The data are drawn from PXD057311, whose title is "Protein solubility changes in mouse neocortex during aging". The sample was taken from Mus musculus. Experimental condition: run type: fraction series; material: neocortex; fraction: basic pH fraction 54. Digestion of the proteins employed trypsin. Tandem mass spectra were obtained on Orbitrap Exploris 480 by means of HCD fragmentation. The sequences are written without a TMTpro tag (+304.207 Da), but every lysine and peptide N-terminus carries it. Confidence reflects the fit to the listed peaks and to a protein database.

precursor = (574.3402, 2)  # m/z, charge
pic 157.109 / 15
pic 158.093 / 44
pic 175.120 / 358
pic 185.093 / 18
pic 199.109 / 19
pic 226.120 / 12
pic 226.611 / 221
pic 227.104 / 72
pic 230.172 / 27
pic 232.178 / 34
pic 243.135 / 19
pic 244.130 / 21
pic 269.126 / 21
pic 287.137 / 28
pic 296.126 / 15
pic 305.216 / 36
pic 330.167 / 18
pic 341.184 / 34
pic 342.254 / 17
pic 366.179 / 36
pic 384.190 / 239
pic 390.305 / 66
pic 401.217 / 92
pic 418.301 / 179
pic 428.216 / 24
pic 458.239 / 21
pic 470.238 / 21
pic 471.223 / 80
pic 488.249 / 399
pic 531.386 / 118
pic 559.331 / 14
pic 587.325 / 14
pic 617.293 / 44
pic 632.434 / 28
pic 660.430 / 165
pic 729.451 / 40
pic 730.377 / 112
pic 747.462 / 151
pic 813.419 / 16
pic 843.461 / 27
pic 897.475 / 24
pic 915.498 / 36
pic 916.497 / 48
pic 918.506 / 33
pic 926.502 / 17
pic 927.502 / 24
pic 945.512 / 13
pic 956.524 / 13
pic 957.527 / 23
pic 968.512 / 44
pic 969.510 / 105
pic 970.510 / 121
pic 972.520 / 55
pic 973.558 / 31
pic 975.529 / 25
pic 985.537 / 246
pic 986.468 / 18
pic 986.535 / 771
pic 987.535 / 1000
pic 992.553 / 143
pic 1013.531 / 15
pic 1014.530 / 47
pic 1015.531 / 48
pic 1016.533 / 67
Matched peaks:
y4 488.25
y1 175.12
y3-NH3 384.19
b1 418.30
b3 660.43
b4 747.46
b2 531.39
y6 730.38
y3 401.22
y4-NH3 471.22
a1 390.31
y1-NH3 158.09
y5 617.29
b4-H2O 729.45
whole tag 305.22
b6 973.56
a3 632.43
y2-NH3 287.14
y4-H2O 470.24
internal-IES 330.17
y1-H2O 157.11
Interpretation: IIESPER
Confidence: 0.98
Alternatives: none close
Modifications: only the fixed ones; Elemental formula: C44[13C]7H87N11[15N]2O16; Precursor mass error: +7.8 ppm; Organism: Mus musculus; Residues the ladder does not order: P5-E6